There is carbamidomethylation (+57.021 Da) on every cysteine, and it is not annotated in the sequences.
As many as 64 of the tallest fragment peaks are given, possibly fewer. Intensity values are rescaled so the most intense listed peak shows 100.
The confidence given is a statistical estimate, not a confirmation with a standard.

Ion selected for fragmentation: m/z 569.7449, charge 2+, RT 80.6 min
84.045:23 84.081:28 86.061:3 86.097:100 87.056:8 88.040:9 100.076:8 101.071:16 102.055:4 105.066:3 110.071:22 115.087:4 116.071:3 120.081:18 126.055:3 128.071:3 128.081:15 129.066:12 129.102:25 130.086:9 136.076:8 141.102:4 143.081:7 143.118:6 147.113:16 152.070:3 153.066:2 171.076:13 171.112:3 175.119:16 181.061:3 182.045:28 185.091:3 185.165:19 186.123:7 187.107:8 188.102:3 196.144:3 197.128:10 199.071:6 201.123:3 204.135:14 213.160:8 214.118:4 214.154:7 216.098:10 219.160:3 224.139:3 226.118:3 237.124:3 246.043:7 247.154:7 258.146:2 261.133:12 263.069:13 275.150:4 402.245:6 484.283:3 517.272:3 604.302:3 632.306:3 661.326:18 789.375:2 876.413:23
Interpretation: DM(+15.99)SQGSDQVR [0.90]
Modifications: oxidation on M2
Calculated mass: 1137.4721 Da
Precursor error: +2.8 ppm
Backbone bonds with an ion: 7 of 9
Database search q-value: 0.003
Source protein: Hemoglobin alpha, subunit D (HBAD, A0A674HCY7)
Specificity: one end was not made by the enzyme
Order not shown by the fragments: D1-M2, Q8-V9
Peak assignments: 84.045 Q-NH3 immonium, 88.040 a1+, 101.071 Q immonium, 175.119 y1+, 199.071 b2-CH4SO+, 263.069 b2+, 402.245 y3+, 517.272 y4+, 604.302 y5+, 661.326 y6+, 789.375 y7+, 876.413 y8+

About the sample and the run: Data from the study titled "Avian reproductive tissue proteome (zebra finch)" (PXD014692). The biological material was derived from Taeniopygia guttata. Sample details: run type: fraction series; extract: RIPA buffer protein extract, SDS-PAGE in-gel tryptic digest. Protease for the digest: trypsin. Note that the data were acquired on Q Exactive with HCD fragmentation.